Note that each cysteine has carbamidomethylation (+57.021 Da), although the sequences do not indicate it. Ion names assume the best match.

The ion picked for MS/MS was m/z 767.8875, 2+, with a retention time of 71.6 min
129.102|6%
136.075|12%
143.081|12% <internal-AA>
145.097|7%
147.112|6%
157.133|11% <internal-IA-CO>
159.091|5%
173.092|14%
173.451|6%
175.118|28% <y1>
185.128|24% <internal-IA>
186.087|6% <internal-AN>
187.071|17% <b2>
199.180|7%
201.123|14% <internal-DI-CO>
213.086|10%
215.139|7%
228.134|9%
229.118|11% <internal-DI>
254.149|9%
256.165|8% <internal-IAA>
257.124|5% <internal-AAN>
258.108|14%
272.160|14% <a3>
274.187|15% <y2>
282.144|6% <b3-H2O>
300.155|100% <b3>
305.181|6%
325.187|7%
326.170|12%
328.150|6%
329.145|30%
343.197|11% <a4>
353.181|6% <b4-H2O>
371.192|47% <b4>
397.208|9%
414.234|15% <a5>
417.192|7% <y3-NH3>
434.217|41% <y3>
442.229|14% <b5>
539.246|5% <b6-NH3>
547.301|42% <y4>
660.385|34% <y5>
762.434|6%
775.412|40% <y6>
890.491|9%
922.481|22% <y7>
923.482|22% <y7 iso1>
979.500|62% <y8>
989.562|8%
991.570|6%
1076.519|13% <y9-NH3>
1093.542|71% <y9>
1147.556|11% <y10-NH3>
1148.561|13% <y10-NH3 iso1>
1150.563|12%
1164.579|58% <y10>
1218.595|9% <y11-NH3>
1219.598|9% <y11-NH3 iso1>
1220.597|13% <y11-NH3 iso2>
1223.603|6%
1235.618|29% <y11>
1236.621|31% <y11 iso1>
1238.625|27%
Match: ADIAANGFDILCVR
Match probability: 0.99
PTMs: only the fixed ones
Molecular formula: C66H107N19O21S
Theoretical neutral mass: 1533.7610 Da
Matched intensity: 78%
Order taken from the database: A1-D2

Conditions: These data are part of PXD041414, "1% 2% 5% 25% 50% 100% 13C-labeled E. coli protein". Source species: Escherichia coli. Protein cleavage by trypsin. Note that the data were acquired on Orbitrap Fusion with HCD fragmentation.